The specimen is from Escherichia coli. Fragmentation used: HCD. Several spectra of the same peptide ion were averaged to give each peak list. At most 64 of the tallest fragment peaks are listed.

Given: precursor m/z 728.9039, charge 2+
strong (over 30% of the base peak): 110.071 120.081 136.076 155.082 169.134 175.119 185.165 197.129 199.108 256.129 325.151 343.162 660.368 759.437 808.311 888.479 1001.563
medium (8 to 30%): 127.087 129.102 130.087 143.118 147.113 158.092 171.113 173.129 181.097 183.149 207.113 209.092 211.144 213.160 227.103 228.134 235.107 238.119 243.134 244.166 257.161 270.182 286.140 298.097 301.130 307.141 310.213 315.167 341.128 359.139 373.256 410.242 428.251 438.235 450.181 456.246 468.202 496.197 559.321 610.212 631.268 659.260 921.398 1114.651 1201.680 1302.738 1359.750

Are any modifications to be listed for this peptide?
Nope.

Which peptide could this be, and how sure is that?
PGTSILEVTGEVVR
How sure: firm

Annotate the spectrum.
mz,ion
175.119,y1
373.256,y3
559.321,y5
660.368,y6
759.437,y7
888.479,y8
1001.563,y9
1114.651,y10
1201.680,y11
1302.738,y12
1359.750,y13
155.082,b2
256.129,b3
343.162,b4
456.246,b5
158.092,y1-NH3
257.161,y2-NH3
238.119,b3-H2O
325.151,b4-H2O
438.235,b5-H2O
127.087,a2
228.134,a3
315.167,a4
428.251,a5
243.134,internal LE
286.140,internal GEV